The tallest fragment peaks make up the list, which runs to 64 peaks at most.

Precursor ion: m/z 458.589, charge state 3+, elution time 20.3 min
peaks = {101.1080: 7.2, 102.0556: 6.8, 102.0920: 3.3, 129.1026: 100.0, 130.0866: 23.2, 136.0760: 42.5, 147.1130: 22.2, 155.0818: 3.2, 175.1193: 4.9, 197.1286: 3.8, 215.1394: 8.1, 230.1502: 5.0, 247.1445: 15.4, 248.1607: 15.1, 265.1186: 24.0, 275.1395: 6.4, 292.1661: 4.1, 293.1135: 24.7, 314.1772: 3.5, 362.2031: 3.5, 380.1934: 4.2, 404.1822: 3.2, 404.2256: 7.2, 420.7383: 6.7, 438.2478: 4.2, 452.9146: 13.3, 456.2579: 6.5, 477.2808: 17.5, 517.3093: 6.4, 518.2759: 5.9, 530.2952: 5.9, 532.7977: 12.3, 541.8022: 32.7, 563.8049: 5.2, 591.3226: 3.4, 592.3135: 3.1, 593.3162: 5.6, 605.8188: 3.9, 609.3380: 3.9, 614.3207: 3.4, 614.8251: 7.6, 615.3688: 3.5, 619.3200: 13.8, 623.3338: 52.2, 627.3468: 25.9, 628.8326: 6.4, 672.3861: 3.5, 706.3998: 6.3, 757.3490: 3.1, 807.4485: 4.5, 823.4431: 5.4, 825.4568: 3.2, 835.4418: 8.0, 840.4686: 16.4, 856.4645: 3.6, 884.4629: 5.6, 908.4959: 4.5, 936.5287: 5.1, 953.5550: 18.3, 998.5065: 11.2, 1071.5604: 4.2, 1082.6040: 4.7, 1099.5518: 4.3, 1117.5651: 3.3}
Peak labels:
- y1 +K, 147.1130
- y2 +T, 248.1607
- y3 +N, 362.2031
- y5 +PA, 530.2952
- y6 +P, 627.3468
- y6++, 314.1772
- y8 +GR, 840.4686
- y8++, 420.7383
- y9 +L, 953.5550
- y9++, 477.2808
- y10 +E, 1082.6040
- y10++, 541.8022
- y11++ +Y, 623.3338
- b2 +KY, 292.1661
- b10++, 563.8049
- y1-H2O, 129.1026
- y1-NH3, 130.0866
- y2-H2O, 230.1502
- y6-H2O, 609.3380
- y8-NH3, 823.4431
- y9-NH3, 936.5287
- y10-H2O++, 532.7977
- y11-NH3++, 614.8251
- b2-NH3, 275.1395
- b3-NH3, 404.1822
- b11-NH3++, 605.8188
- a1, 101.1080
- precursor-NH3+++, 452.9146
- int(YE-CO), 265.1186
- int(YE), 293.1135
- int(PPAN), 380.1934
- int(ELGR), 456.2579
- imm(E), 102.0556
- imm(Y), 136.0760
Call: KYELGRPPANTK
How sure: 99%
Mods: none | Theoretical neutral mass: 1372.7463 Da | Matched intensity: 76% | Protein match: 40S ribosomal protein S8 (RPS8, A0A671WHK1) | Taxon: Sparus aurata | Precursor neutral mass: 1372.745 Da | Residues whose order the peaks leave open: G5-R6, P8-A9

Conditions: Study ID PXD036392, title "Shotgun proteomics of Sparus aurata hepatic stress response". The sample was prepared from Sparus aurata. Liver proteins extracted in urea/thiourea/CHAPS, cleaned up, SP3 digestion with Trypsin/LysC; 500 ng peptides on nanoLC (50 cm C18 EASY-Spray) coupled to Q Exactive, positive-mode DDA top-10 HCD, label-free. Sample conditions: material: liver; trial: overcrowding; time: 54 days. The peptides result from digestion with trypsin. Mass spectrometer: Q Exactive.